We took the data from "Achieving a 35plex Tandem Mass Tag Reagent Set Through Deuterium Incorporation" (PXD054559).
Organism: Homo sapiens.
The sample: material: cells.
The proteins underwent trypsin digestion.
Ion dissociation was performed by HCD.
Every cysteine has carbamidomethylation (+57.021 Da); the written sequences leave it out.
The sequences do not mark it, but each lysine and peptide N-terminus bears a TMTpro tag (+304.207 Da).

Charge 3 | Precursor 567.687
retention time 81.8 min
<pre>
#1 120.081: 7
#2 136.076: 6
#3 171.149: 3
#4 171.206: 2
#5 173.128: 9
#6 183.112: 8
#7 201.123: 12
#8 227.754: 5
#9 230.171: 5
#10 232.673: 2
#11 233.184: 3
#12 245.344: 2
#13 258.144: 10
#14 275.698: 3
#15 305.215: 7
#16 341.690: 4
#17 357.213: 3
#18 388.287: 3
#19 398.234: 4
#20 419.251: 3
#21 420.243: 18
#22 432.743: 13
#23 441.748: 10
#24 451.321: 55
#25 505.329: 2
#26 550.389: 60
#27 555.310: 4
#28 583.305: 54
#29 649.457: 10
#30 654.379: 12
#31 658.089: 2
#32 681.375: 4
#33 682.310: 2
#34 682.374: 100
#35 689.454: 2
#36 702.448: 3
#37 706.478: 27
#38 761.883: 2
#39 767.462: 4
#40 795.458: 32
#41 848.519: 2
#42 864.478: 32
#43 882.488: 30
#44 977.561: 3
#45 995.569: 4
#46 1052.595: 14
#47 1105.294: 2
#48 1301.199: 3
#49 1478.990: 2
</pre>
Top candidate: DYVISLGVVK
Conf.: very strong, 99%
Modified residues: only the fixed ones | Chemical formula: C67[13C]14H135N13[15N]4O21 | Explained intensity: 85% | Bonds covered: 9 of 9 | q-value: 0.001 | Measured neutral mass: 1700.039 Da
Matched peaks:
136.076: Imm-Y
173.128: int. IS-CO
183.112: int. IS-H2O
201.123: int. IS
258.144: int. SLG
275.698: y2 2+
305.215: cleaved tag
357.213: int. SLGV
420.243: b1
451.321: y1
550.389: y2
555.310: a2
583.305: b2
649.457: y3
654.379: a3
682.374: b3
689.454: y4-NH3
706.478: y4
767.462: a4
795.458: b4
864.478: b5-H2O
882.488: b5
977.561: b6-H2O
995.569: b6
1052.595: b7